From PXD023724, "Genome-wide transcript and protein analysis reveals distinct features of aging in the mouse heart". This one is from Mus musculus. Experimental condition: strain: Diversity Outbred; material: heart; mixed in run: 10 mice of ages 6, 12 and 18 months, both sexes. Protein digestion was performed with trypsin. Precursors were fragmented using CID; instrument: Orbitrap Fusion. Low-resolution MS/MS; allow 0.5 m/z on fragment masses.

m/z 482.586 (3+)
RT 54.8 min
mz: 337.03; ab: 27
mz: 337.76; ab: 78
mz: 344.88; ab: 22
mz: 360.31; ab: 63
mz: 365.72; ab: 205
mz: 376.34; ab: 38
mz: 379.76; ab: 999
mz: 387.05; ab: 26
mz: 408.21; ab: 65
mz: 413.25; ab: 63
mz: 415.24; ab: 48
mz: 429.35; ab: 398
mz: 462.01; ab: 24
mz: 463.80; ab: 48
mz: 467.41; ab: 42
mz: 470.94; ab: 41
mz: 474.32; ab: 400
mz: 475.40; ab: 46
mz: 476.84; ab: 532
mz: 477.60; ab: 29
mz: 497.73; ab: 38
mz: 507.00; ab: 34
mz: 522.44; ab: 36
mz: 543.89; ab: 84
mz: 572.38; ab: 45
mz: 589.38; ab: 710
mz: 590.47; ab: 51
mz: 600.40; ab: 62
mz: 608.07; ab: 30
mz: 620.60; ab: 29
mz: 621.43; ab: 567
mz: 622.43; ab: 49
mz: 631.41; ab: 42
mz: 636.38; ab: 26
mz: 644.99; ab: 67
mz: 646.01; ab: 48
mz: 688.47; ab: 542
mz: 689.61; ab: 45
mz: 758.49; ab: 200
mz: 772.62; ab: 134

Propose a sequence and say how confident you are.
[TMT6plex]-LMFHVDNGAGR (high, 99%)

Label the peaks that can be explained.
y7++: 344.88
y4: 360.31
b4++: 379.76
y8++: 413.25
b5++: 429.35
y5 or b2: 474.32
prec-H2O+++: 476.84
b7++: 543.89
y6: 589.38
y6 isotope: 590.47
b3: 621.43
b3 isotope: 622.43
b10++: 636.38
y7: 688.47
y7 isotope: 689.61
b4: 758.49

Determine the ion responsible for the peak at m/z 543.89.
m/z 543.89 is identified as b7++, representing the first 7 residues (LMFHVDN), charge 2+.

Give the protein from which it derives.
Laminin subunit alpha-2 (Lama2, Q60675), residues 2993 to 3003.

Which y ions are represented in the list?
y4, y6, y7 and y8.

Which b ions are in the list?
b3, b4, b5, b7 and b10.